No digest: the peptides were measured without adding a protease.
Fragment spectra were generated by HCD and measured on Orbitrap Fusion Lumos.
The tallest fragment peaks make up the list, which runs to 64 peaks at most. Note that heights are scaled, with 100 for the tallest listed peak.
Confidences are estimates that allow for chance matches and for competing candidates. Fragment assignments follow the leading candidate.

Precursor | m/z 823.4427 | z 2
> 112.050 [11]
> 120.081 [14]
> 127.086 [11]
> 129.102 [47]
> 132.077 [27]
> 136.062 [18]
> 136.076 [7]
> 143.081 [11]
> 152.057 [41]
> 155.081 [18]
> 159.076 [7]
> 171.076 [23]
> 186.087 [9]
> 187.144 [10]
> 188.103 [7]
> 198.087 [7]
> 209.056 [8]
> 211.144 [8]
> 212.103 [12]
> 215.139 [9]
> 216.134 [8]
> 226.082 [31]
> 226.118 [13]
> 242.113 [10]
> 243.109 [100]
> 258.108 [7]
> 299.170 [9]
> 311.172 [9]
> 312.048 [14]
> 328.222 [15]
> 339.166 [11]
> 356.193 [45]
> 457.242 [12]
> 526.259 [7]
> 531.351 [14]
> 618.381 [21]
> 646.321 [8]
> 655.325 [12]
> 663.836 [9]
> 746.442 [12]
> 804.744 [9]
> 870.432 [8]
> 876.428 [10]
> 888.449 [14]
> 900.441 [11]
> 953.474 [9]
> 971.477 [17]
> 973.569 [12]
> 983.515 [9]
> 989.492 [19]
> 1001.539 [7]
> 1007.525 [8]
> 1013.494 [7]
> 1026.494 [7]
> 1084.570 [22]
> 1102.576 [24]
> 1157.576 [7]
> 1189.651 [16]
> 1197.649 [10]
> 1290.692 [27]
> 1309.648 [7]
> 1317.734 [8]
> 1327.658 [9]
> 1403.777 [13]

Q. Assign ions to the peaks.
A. 226.082 (b2-17) | 243.109 (b2) | 339.166 (b3-17) | 356.193 (b3) | 457.242 (b4) | 526.259 (b5-18) | 531.351 (y5) | 618.381 (y6) | 663.836 (b12-18^2) | 746.442 (y7) | 900.441 (b8) | 973.569 (y9) | 1189.651 (y11) | 1290.692 (y12) | 1327.658 (b12-17) | 1403.777 (y13)

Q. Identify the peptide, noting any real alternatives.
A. NQLTSENLQSKTIGL
Assignment confidence: 0.99

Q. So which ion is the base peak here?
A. The annotation at m/z 243.109 is b2, which stands for the first 2 residues (NQ), charge 1+.

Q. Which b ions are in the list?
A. b2, b3, b4 and b8.

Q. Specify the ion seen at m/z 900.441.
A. The peak at m/z 900.441 is b8: the first 8 residues (NQLTSENL), charge 1+.

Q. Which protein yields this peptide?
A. Electron transfer flavoprotein-ubiquinone oxidoreductase, mitochondrial (ETFDH, Q16134), residues 416 to 430.